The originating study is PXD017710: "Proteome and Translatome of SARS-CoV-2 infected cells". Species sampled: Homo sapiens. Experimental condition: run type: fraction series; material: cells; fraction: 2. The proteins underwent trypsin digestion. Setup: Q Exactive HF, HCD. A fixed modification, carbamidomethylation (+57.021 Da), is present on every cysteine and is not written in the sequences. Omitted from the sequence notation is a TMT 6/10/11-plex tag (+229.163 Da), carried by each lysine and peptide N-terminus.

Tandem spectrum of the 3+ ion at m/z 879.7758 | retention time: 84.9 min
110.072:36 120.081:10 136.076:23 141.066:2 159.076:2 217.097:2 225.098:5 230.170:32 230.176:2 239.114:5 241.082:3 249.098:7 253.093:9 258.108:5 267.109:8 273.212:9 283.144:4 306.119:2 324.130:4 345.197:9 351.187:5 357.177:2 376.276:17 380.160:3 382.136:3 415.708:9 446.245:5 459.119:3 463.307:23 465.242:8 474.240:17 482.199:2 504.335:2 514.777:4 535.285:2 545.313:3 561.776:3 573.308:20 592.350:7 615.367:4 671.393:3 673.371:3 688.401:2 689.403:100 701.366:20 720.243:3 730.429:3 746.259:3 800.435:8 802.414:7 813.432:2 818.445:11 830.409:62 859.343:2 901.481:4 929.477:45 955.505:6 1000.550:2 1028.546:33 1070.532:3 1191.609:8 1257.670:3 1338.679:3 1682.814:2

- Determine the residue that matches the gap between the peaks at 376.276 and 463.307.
  Between the peaks lies a gap of 87.031, matching serine (S), for which the residue mass is 87.032.

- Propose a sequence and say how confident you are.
  #1 DEVQEVVYFSAADHEPESK 0.99

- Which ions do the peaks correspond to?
  110.072 (immonium H), 120.081 (immonium F), 136.076 (immonium Y), 141.066 (int. SA-H2O), 159.076 (int. SA), 225.098 (int. DH-CO), 230.170 (intact tag), 239.114 (int. HE-CO), 249.098 (int. HE-H2O), 253.093 (int. DH), 258.108 (int. QE), 267.109 (int. HE), 324.130 (int. ADH), 345.197 (b1), 357.177 (int. EVQ), 376.276 (y1), 382.136 (int. DHE), 446.245 (a2), 463.307 (y2), 474.240 (b2), 545.313 (a3), 573.308 (b3), 592.350 (y3), 671.393 (y4-H2O), 673.371 (a4), 689.403 (y4), 701.366 (b4), 800.435 (y5-H2O), 802.414 (a5), 818.445 (y5), 830.409 (b5), 901.481 (a6), 929.477 (b6), 955.505 (y6), 1000.550 (a7), 1028.546 (b7), 1070.532 (y7), 1191.609 (b8), 1338.679 (b9), 1682.814 (b13)

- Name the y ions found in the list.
  y1, y2, y3, y4, y5, y6 and y7.

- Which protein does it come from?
  Secernin-1 (SCRN1, Q12765), residues 33 to 51.

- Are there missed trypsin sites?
  None.